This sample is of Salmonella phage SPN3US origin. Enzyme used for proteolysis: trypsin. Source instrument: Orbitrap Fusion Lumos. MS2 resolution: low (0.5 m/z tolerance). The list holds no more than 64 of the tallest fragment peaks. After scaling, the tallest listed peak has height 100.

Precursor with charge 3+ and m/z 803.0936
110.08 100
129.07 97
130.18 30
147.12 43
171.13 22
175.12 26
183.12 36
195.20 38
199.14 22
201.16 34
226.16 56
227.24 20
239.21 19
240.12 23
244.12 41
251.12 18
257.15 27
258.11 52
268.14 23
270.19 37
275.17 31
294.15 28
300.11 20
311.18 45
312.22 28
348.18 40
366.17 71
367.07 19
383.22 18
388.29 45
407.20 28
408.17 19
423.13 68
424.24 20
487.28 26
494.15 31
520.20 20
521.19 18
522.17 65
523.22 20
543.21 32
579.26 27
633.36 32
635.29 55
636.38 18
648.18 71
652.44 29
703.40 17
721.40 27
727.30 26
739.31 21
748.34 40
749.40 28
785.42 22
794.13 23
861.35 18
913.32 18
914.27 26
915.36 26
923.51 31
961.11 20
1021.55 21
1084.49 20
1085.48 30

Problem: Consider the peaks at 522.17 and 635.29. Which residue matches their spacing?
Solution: Difference 113.12, in line with leucine or isoleucine (L/I) (residue mass 113.08).

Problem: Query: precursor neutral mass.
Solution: 2406.259 Da, where the mass equals 3 times (m/z − 1.00728).

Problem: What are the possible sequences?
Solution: DIHGVLLLDKPQGMSSNDVLQK
Match confidence: firm
Could also be: none close

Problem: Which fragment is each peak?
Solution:
110.08: Imm-H
129.07: y1-H2O
147.12: y1
201.16: a2
244.12: y4^2
257.15: y2-H2O
275.17: y2
348.18: b3-H2O
366.17: b3
367.07: b3 iso1
388.29: y3
423.13: b4
424.24: b4 iso1
487.28: y4
522.17: b5
523.22: b5 iso1
635.29: b6
636.38: b6 iso1
652.44: y12^2
727.30: y20^3
748.34: b7
785.42: y7-H2O
794.13: b15-H2O^2
861.35: b8
961.11: b18^2
1021.55: y9 or y19^2

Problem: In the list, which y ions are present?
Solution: y1, y2, y3, y4, y12 and y20.